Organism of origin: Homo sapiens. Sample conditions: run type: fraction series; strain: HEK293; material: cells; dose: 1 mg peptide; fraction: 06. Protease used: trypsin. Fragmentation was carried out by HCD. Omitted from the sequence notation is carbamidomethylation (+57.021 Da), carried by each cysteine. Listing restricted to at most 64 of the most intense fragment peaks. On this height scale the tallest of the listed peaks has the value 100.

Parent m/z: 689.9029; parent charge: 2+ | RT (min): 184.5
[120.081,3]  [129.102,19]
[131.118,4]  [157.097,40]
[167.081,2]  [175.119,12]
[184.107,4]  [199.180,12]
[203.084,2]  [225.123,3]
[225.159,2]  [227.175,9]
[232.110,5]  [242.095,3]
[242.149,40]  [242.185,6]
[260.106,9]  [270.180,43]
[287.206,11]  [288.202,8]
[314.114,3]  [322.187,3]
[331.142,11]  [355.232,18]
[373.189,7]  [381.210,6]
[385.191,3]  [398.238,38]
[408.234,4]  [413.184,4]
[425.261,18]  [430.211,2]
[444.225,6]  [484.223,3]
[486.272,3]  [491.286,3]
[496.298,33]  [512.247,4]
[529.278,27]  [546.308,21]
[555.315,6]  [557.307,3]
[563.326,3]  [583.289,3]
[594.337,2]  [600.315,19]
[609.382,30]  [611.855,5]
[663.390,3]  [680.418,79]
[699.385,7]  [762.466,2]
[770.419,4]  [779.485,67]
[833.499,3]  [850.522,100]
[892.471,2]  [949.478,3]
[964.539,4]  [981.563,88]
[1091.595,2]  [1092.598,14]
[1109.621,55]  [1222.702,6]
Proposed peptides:
1) (+43.01)-LIQMAVALAHIR	99%
Modifications: carbamylation on the N-terminus; Elemental formula: C61H107N19O15S; Theoretical neutral mass: 1377.7915 Da; Precursor error: -0.2 ppm; Intensity explained: 92%; Protein: 2',5'-phosphodiesterase 12 (PDE12, Q6L8Q7); Residues whose order the peaks leave open: none
Ions assigned: a1 129.102 | b1 157.097 | y1 175.119 | int(MA) 203.084 | int(QM-CO) 232.110 | int(IQ) 242.149 | a2 242.185 | int(QM) 260.106 | b2 270.180 | y2 288.202 | int(LAH) 322.187 | int(QMA) 331.142 | int(AVAL) 355.232 | int(IQM) 373.189 | b3-NH3 381.210 | b3 398.238 | y3-NH3 408.234 | y3 425.261 | int(QMAV) 430.211 | int(IQMA) 444.225 | y9^2 491.286 | y4 496.298 | b4-NH3 512.247 | b4 529.278 | b10^2 546.308 | y10^2 555.315 | b5-NH3 583.289 | b11-NH3^2 594.337 | b5 600.315 | y5 609.382 | y11^2 611.855 | y6-NH3 663.390 | y6 680.418 | b6 699.385 | y7-NH3 762.466 | b7 770.419 | y7 779.485 | y8-NH3 833.499 | y8 850.522 | y9-NH3 964.539 | y9 981.563 | b10 1091.595 | y10-NH3 1092.598 | y10 1109.621 | y11 1222.702